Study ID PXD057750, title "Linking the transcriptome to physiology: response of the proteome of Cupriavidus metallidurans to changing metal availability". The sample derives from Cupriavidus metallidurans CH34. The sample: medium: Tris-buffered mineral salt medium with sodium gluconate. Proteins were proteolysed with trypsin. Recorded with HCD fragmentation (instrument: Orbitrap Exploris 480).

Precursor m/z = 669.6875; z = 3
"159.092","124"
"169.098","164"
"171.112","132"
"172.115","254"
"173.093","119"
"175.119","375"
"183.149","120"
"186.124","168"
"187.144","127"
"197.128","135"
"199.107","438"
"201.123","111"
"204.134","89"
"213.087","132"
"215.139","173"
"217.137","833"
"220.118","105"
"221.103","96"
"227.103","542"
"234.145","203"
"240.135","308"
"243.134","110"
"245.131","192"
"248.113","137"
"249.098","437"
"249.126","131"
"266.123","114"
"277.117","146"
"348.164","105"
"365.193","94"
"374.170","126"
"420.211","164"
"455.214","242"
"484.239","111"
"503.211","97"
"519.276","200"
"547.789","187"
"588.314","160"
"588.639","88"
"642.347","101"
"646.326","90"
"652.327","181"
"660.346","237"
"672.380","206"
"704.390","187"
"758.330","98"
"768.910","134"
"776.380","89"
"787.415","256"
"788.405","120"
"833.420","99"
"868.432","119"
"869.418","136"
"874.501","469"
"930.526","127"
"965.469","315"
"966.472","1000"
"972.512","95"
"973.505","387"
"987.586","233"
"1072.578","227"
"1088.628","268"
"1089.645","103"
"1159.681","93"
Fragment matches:
* 234.15 = y(2)
* 420.21 = y(4)
* 519.28 = y(5)
* 704.39 = y(6)
* 874.50 = y(8)
* 987.59 = y(9)
* 1088.63 = y(10)
* 1159.68 = y(11)
* 768.91 = y(14)^2
* 588.31 = y(16)^3
* 245.13 = b(2)
* 173.09 = y(3)-H2O^2
* 217.14 = a(2)
* 374.17 = internal PEF
* 503.21 = internal PEFE
First choice: MLPEFETATLGLK[Carbamidomethyl]VGESK
Reliability: 90%
Mods: carbamidomethylation on K13 | Molecular formula: C89H147N21O29S | Calculated monoisotopic mass: 2006.0394 Da | Intensity explained: 27% | Backbone bonds with an ion: 10 of 17 | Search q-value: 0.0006 | Protein: Trigger factor (tig, Q1LM61) | Neutral mass: 2006.041 Da | Order not shown by the fragments: M1-L2, P3-E4, F5-T7, G11-L12, G15-E16, S17-K18